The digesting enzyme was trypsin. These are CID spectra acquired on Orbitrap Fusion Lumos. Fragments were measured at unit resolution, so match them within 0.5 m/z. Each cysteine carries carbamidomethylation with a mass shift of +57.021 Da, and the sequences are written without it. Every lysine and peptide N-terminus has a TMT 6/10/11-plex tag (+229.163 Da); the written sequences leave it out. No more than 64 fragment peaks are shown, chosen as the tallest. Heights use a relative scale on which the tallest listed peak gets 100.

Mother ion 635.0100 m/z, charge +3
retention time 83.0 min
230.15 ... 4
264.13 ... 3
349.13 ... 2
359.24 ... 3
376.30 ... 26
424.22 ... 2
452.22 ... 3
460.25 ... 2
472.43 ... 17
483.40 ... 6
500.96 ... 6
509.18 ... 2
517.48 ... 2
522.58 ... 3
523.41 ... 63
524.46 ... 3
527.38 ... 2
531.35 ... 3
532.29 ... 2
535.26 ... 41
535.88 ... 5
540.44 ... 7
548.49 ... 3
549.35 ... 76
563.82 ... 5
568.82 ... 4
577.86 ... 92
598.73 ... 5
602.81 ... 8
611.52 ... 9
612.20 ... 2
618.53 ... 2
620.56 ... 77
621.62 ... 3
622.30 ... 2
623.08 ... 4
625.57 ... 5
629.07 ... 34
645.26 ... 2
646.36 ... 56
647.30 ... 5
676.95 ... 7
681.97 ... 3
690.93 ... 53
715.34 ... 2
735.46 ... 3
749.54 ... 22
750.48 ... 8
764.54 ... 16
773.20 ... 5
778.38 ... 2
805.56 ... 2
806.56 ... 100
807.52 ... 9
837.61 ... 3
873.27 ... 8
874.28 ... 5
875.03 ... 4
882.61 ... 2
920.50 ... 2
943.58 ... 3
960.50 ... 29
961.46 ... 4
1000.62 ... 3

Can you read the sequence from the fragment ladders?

The precursor m/z of 635.0100 at charge 3+ translates to a neutral mass of 1902.008 Da.

y series, C-terminal residue first, counted from water plus a proton (19.018):
y1 376.30: +357.28 = K(+229.16)
y2 523.41: +147.11 = F
y4 749.54: +226.13 = a gap that may be E + P, or L/I + L/I (this step gives no order)
y5 806.56: +57.02 = G
y6 943.58: +137.02 = H
y7 1000.62: +57.04 = G
Taking the last y ion from MH+ leaves 902.40 = an open gap

The b series is read from the N-terminus and starts from a proton (1.007):
b2 460.25: +459.24 = a gap that may be D + D, or E + T, or M + V, after taking off the terminal +229.16 (this step gives no order)
b3 531.35: +71.10 = A
b4 646.36: +115.01 = D
b(n) 960.50: +314.14 = a gap that may be Q + W (this step gives no order)

Given the precursor mass, the b ion at 646.36 and the y ion at 1000.62 break bonds that are 257.04 apart: a gap that may be A + W, or C(+57.02) + P, or E + Q, or R + T (this step gives no order)

Combined: (459.24 Da)AD(257.04 Da)GHG(226.13 Da)FK. These steps give only the mass of each gap.

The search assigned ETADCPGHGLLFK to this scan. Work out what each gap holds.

(tmt)-ET accounts for the 459.24 gap (calc. 459.253).
C(cam)P accounts for the 257.04 gap (calc. 257.083).
LL accounts for the 226.13 gap (calc. 226.168).
Calculated mass 1902.008 Da; observed 1902.008 Da.

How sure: confident, 99%
Peak annotations: 376.30 [y1], 460.25 [b2], 472.43 [y6 2+], 500.96 [y7 2+], 523.41 [y2], 524.46 [y2 13C], 531.35 [b3], 549.35 [y8 2+ or b8 2+], 568.82 [b9-H2O 2+], 577.86 [b9 2+], 629.07 [precursor-H2O 3+], 646.36 [b4], 647.30 [b4 13C], 690.93 [b11 2+], 749.54 [y4], 750.48 [y4 13C], 764.54 [b12 2+], 806.56 [y5], 807.52 [y5 13C], 943.58 [y6], 960.50 [b7], 961.46 [b7 13C], 1000.62 [y7]